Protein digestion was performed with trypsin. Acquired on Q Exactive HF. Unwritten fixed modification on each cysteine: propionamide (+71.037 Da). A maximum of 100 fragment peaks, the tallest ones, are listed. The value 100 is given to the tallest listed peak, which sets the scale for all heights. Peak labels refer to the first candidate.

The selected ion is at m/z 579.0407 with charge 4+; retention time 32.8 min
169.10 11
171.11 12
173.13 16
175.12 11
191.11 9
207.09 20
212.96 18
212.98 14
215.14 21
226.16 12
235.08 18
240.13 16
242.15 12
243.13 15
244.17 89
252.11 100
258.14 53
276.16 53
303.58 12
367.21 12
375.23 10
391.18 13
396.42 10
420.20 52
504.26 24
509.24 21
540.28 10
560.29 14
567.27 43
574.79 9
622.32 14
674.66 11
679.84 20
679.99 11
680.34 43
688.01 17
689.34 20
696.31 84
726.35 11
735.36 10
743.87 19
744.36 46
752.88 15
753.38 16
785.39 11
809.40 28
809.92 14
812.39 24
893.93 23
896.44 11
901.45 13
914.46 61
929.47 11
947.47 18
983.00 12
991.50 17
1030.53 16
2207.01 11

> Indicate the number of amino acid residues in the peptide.
Length: 19 residues.

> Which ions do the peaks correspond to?
y2 at 276.16 | y3 at 391.18 | y4 at 504.26 | y6^2 at 367.21 | y8 at 991.50 | y9^2 at 560.29 | y12^2 at 752.88 | y15^2 at 947.47 | y16^2 at 983.00 | y17^3 at 688.01 | b2 at 252.11 | b4 at 420.20 | b5 at 567.27 | b6 at 696.31 | b7 at 809.40 | b12^2 at 726.35 | y2-H2O at 258.14 | y11-H2O^2 at 679.84 | y11-NH3^2 at 680.34 | y12-H2O^2 at 743.87 | y12-NH3^2 at 744.36 | b2-NH3 at 235.08 | b15-H2O^2 at 896.44 | parent-NH3^4 at 574.79 | internal PA at 169.10 | internal EL-CO at 215.14 | internal LQ at 242.15 | internal EL at 243.13 | y12^2 13C at 753.38

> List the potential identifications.
- HNPAFELQEQKEETKLDEK (high)

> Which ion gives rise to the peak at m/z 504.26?
m/z 504.26 corresponds to y4, i.e. the last 4 residues (LDEK), charge 1+.

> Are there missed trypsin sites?
The sequence shows 2: after K11 and K15.

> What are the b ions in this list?
b2, b4, b5, b6, b7 and b12.